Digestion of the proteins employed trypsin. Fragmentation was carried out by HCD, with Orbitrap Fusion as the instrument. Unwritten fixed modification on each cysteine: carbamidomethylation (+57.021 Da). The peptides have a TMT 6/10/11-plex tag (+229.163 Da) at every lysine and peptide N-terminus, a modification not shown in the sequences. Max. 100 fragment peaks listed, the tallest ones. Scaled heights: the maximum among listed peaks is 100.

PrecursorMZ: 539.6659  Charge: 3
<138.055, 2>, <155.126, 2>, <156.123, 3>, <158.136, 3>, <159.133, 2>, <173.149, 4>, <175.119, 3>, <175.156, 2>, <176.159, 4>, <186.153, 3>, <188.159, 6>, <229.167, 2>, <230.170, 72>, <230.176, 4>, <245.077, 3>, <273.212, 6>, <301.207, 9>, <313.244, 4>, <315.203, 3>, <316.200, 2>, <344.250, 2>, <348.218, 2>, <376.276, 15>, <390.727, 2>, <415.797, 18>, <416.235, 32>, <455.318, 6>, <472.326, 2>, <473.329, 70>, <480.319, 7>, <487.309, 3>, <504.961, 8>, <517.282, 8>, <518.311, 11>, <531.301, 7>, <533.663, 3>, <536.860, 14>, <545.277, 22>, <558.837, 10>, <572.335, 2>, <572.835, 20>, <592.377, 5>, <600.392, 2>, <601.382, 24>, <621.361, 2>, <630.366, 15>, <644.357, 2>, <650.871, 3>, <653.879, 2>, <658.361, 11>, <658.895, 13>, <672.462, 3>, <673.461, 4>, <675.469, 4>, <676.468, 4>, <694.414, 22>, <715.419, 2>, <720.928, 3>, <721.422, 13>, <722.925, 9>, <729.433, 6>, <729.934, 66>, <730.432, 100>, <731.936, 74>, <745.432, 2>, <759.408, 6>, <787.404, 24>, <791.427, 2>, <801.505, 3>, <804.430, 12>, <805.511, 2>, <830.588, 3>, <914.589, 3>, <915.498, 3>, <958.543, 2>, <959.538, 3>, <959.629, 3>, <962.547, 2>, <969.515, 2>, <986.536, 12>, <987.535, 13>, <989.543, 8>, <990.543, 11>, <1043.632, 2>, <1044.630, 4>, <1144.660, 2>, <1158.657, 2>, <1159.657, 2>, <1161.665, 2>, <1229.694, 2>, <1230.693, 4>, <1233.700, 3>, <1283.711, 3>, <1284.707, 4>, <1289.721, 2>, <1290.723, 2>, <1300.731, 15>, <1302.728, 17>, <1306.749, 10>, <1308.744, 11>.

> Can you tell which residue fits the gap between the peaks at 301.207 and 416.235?
gap=115.028; residue=aspartate (D); residue mass=115.027

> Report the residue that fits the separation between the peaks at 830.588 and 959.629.
Delta = 129.041; match: glutamate (E) (residue mass 129.043).

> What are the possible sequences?
ADELEKPK
Reliability: very high

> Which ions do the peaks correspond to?
- 230.17: whole tag
- 273.21: a1
- 301.21: b1
- 376.28: y1
- 415.80: y3++
- 416.24: b2
- 455.32: y2-H2O
- 473.33: y2
- 480.32: y4++
- 517.28: a3
- 533.66: p-H2O+++
- 536.86: y5++
- 545.28: b3
- 572.84: b6++
- 592.38: y6-H2O++
- 600.39: internal LEK
- 601.38: y6++
- 621.36: b7++
- 630.37: a4
- 658.36: b4
- 658.90: y7++
- 729.43: internal ELEK
- 759.41: a5
- 787.40: b5
- 830.59: y3
- 959.63: y4
- 1144.66: b6

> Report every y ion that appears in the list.
y1, y2, y3, y4, y5, y6 and y7.

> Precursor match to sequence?
Theoretical m/z 539.6657; mass error +0.3 ppm.

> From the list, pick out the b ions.
b1, b2, b3, b4, b5, b6 and b7.